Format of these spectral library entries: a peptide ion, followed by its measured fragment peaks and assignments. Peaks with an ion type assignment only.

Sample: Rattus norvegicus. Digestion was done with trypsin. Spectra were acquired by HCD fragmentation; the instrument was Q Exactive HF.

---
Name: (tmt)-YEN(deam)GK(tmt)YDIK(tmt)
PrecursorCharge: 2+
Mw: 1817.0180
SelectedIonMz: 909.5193
data:
  1442.7650: 4  # b8+
  1425.7963: 4  # y8+
  1329.6768: 33  # b7+
  1296.7594: 10  # y7+
  1181.7319: 61  # y6+
  1051.5872: 3  # b5+
  900.5129: 25  # p-H2O++
  767.4547: 5  # y4+
  713.4025: 3  # y8++
  693.3806: 9  # N(deam)GK(tmt)Y internal
  665.3436: 18  # b7++
  648.8832: 14  # y7++
  637.3046: 100  # b3+
  604.3899: 6  # y3+
  591.3691: 76  # y6++
  522.2773: 23  # b2+
  494.2842: 3  # a2+
  489.3601: 66  # y2+
  393.2335: 11  # b1+
  376.2760: 20  # y1+
  230.1704: 36  # intact tag
Estimated probability: 99%

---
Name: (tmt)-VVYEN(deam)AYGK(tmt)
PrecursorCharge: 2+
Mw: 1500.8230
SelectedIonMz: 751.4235
data:
  1173.6001: 22  # y8+
  1074.5315: 23  # y7+
  911.4725: 12  # y6+
  835.4409: 62  # b5+
  782.4258: 29  # y5+
  742.4109: 17  # p-H2O++
  720.4120: 30  # b4+
  667.3997: 89  # y4+
  596.3668: 22  # y3+
  591.3723: 19  # b3+
  433.2977: 17  # y2+
  428.3087: 37  # b2+
  376.2758: 44  # y1+
  329.2396: 56  # b1+
  301.2452: 25  # a1+
  230.1706: 100  # intact tag
  136.0758: 12  # immonium Y
Estimated probability: 99%

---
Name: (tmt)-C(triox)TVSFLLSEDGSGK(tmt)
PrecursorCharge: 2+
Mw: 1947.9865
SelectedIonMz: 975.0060
data:
  1568.8423: 9  # y13+
  1467.7896: 12  # y12+
  1368.7225: 64  # y11+
  1350.7133: 8  # y11-H2O+
  1281.6893: 38  # y10+
  1134.6224: 53  # y9+
  1116.6030: 4  # y9-H2O+
  1021.5387: 72  # y8+
  1003.5276: 5  # y8-H2O+
  928.4631: 11  # b6+
  908.4540: 100  # y7+
  890.4434: 7  # y7-H2O+
  821.4229: 27  # y6+
  815.3802: 5  # b5+
  803.4131: 4  # y6-H2O+
  797.3707: 32  # b5-H2O+
  692.3790: 27  # y5+
  668.3139: 25  # b4+
  650.3027: 61  # b4-H2O+
  640.3163: 8  # a4+
  581.2815: 63  # b3+
  577.3516: 52  # y4+
  563.2703: 41  # b3-H2O+
  553.2861: 55  # a3+
  520.3312: 9  # y3+
  482.2130: 53  # b2+
  464.2022: 37  # b2-H2O+
  433.2983: 22  # y2+
  381.1644: 45  # b1+
  376.2759: 13  # y1+
  230.1706: 26  # intact tag
Estimated probability: 90%

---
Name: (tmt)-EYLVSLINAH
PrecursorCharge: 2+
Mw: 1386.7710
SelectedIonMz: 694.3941
data:
  1047.6294: 9  # b7+
  934.5381: 20  # b6+
  916.5311: 12  # b6-H2O+
  821.4587: 25  # b5+
  803.4440: 12  # b5-H2O+
  734.4293: 20  # b4+
  685.3889: 15  # p-H2O++
  635.3614: 12  # b3+
  341.1578: 9  # y3+
  230.1706: 96  # intact tag
  227.1159: 16  # y2+
  156.0771: 100  # y1+
  136.0761: 45  # immonium Y
  110.0718: 91  # immonium H
  102.0557: 12  # immonium E
Estimated probability: 99%